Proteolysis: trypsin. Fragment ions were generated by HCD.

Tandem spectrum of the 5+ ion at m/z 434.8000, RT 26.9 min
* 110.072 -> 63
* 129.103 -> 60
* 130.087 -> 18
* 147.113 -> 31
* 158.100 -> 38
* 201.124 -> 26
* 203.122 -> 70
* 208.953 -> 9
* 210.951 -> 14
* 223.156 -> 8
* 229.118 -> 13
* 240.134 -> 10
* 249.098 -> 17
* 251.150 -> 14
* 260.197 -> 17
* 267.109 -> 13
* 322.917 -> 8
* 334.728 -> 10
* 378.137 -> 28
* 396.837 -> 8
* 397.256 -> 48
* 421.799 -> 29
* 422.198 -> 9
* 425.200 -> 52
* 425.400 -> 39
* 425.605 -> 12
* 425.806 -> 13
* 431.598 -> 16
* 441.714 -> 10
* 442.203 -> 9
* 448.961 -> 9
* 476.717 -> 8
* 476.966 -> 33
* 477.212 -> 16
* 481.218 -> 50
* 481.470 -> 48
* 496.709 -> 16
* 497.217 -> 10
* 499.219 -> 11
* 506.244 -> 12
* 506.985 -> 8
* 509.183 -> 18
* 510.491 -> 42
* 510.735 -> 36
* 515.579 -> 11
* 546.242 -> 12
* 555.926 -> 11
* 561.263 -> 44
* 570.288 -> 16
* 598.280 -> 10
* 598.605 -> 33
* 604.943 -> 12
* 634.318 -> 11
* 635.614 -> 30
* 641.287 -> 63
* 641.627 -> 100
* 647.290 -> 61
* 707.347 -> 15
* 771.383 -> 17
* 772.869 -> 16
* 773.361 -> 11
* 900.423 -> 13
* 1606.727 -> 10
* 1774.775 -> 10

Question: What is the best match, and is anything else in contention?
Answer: {"MVEEHMEQQKENMEHLK": "99%"}

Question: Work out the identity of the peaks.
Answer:
a2	203.12
immonium H	110.07
y15(3+)	647.29
y1-H2O	129.10
y3	397.26
y13(3+)	561.26
y1	147.11
y1-NH3	130.09
y6	771.38
y2	260.20
y12(2+)	772.87
y9-NH3(2+)	570.29
y11(2+)	707.35
y7	900.42
y8-NH3(2+)	506.24
y12(3+)	515.58
y10-NH3(2+)	634.32
y7-H2O(2+)	441.71
y7-NH3(2+)	442.20

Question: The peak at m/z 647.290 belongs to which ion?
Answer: m/z 647.290 is assigned as y15(3+), that is, the last 15 residues (EEHMEQQKENMEHLK), charge 3+.

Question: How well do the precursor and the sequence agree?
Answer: The computed m/z is 434.8003; the error is therefore -0.8 ppm.

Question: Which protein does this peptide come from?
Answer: Structural maintenance of chromosomes protein 6 (SMC6, Q96SB8), residues 754 to 770.